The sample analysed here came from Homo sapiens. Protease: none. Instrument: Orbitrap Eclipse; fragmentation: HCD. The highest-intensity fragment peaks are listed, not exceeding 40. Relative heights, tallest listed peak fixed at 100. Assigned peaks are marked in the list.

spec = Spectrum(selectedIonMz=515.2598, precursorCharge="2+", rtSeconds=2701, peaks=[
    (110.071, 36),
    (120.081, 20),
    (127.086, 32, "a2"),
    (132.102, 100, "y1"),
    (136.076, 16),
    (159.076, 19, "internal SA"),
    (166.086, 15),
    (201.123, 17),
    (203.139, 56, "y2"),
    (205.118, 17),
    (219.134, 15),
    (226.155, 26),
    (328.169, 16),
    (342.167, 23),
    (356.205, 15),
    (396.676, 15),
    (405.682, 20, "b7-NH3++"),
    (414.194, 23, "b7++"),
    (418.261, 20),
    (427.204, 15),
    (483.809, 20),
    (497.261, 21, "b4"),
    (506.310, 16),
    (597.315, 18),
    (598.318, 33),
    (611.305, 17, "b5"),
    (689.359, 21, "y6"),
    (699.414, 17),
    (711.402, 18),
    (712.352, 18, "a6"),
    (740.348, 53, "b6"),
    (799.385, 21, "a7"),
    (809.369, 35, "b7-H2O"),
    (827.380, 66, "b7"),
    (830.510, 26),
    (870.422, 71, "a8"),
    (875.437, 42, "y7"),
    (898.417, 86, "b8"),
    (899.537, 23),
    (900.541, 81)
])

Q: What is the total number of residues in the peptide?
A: 9 amino acid residues.

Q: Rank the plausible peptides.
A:
* GPWRNESAL: 99%

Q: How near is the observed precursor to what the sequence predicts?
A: The m/z calculates to 515.2592, so the error is +1.1 ppm.

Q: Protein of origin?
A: Serine/threonine-protein kinase MRCK beta (CDC42BPB, Q9Y5S2), residues 17 to 25.

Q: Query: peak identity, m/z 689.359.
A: The m/z 689.359 peak is y6, meaning the last 6 residues (RNESAL), charge 1+.